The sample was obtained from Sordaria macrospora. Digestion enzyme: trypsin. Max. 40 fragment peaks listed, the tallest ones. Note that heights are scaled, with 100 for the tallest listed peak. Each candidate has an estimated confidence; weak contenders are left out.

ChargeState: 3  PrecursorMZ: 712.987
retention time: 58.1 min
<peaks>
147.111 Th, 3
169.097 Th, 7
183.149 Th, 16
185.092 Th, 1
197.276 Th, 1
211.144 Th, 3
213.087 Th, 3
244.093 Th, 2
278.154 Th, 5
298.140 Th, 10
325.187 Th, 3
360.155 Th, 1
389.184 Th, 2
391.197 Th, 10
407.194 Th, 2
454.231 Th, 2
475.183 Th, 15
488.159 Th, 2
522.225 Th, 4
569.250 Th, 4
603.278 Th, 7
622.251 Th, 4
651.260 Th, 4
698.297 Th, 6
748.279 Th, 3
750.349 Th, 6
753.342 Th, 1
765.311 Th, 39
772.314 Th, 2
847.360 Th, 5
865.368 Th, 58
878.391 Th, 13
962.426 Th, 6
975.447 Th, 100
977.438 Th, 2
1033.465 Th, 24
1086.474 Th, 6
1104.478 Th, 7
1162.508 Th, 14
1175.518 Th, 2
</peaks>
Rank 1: KDFPDFDPAEPINEDEMK
ID confidence: firm
Source protein: Protein PBDC1 homolog (SMACR_08614, A0A8S8ZHK7); Order not fixed by the main ion series: K1-F3, P4-D5
Ions assigned:
<peaks>
147.111 Th, 3 [y1]
169.097 Th, 7 [int. PA]
183.149 Th, 16 [int. PI-CO]
185.092 Th, 1 [int. PD-CO]
197.276 Th, 1 [unassigned]
211.144 Th, 3 [int. PI]
213.087 Th, 3 [int. PD]
244.093 Th, 2 [int. NE]
278.154 Th, 5 [y2]
298.140 Th, 10 [int. PAE]
325.187 Th, 3 [int. PIN]
360.155 Th, 1 [int. DFP]
389.184 Th, 2 [y3-H2O]
391.197 Th, 10 [b3]
407.194 Th, 2 [y3]
454.231 Th, 2 [int. EPIN]
475.183 Th, 15 [int. DFPD]
488.159 Th, 2 [int. NEDE]
522.225 Th, 4 [y4]
569.250 Th, 4 [unassigned]
603.278 Th, 7 [b5]
622.251 Th, 4 [unassigned]
651.260 Th, 4 [y5]
698.297 Th, 6 [int. PINEDE]
748.279 Th, 3 [y6-NH3]
750.349 Th, 6 [b6]
753.342 Th, 1 [unassigned]
765.311 Th, 39 [y6]
772.314 Th, 2 [unassigned]
847.360 Th, 5 [b7-H2O]
865.368 Th, 58 [b7]
878.391 Th, 13 [y7]
962.426 Th, 6 [b8]
975.447 Th, 100 [y8]
977.438 Th, 2 [unassigned]
1033.465 Th, 24 [b9]
1086.474 Th, 6 [y9-H2O]
1104.478 Th, 7 [y9]
1162.508 Th, 14 [b10]
1175.518 Th, 2 [y10]
</peaks>